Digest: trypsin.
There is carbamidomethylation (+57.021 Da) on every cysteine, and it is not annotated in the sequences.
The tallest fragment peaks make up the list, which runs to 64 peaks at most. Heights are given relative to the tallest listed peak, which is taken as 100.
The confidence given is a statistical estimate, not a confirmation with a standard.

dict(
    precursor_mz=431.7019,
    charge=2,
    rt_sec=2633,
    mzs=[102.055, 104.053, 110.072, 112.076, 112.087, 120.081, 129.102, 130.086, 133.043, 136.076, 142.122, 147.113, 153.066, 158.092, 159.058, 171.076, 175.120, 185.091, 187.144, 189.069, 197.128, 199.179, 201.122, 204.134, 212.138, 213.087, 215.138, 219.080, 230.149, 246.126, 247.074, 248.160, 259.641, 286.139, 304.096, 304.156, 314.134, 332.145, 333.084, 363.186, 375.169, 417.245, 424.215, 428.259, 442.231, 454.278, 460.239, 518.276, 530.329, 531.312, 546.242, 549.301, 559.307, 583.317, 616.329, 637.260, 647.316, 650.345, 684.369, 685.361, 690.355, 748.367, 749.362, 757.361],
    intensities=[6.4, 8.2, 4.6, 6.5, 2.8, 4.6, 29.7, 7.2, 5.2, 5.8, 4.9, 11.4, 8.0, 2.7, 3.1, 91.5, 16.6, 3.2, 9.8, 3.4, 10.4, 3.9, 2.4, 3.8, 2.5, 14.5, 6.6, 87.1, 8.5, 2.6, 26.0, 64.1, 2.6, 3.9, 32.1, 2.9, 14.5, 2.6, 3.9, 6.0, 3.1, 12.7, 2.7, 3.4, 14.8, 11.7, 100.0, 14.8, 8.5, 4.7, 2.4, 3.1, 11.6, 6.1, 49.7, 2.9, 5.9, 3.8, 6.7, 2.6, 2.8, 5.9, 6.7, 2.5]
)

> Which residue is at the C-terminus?
K, that is, lysine.

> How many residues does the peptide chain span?
8 residues long.

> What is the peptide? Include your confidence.
  DMGVPDTK 99%

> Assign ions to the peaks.
m/z 104.053: imm. M
m/z 129.102: y1-H2O+
m/z 130.086: y1-NH3+
m/z 147.113: y1+
m/z 185.091: int(PD-CO)
m/z 189.069: int(MG)
m/z 197.128: int(VP)
m/z 213.087: int(PD)
m/z 219.080: a2+
m/z 230.149: y2-H2O+
m/z 247.074: b2+
m/z 248.160: y2+
m/z 304.096: b3+
m/z 314.134: int(PDT)
m/z 363.186: y3+
m/z 442.231: y4-H2O+
m/z 460.239: y4+
m/z 559.307: y5+
m/z 616.329: y6+

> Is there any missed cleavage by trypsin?
Zero.

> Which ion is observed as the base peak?
Identity of m/z 460.239: y4+ - the last 4 residues (PDTK), charge 1+.

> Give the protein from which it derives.
Monocarboxylate transporter 4 (Slc16a3, P57787), residues 259 to 266.